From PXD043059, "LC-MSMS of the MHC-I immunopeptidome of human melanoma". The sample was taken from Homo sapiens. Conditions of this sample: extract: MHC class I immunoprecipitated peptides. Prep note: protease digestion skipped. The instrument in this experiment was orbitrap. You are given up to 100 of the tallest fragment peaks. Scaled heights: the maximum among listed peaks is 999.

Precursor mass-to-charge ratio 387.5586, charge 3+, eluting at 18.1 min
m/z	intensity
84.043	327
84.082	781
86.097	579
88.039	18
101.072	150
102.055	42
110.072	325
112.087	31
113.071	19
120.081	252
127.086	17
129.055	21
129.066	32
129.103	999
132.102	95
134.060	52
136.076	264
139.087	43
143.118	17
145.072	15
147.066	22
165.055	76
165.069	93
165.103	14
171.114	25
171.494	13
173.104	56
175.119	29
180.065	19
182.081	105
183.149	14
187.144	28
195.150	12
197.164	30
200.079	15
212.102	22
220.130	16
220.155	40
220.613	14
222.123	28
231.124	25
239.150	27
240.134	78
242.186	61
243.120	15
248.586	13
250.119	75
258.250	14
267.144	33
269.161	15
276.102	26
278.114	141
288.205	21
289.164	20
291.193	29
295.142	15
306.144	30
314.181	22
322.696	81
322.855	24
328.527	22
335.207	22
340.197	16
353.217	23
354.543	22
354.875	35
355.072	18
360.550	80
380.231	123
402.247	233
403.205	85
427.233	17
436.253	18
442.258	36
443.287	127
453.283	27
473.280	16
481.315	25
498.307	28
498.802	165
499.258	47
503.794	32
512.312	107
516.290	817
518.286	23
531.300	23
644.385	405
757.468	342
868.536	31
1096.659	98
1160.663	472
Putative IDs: {"M[Oxidation]QKLKNNRL": 0.99}
Mods: oxidation on M1
Molecular formula: C48H89N17O14S
Matched intensity: 49%
Bonds covered: 7 of 8
From protein: Interferon-induced helicase C domain-containing protein 1 (IFIH1, Q9BYX4)
Measured neutral mass: 1159.654 Da
Residues whose order the peaks leave open: M1-Q2
Labelled peaks: {"84.082": "imm(K-17)", "86.097": "imm(L/I)", "101.072": "imm(Q)", "112.087": "imm(R-17)", "132.102": "y1", "212.102": "b2-64", "276.102": "b2", "288.205": "y2", "322.696": "y5^2", "340.197": "b3-64", "402.247": "y3", "443.287": "y7^2", "453.283": "b4-64", "498.802": "y8-17^2", "499.258": "y4-17", "516.290": "y4", "644.385": "y5", "757.468": "y6", "868.536": "y7-17", "1160.663": "precursor"}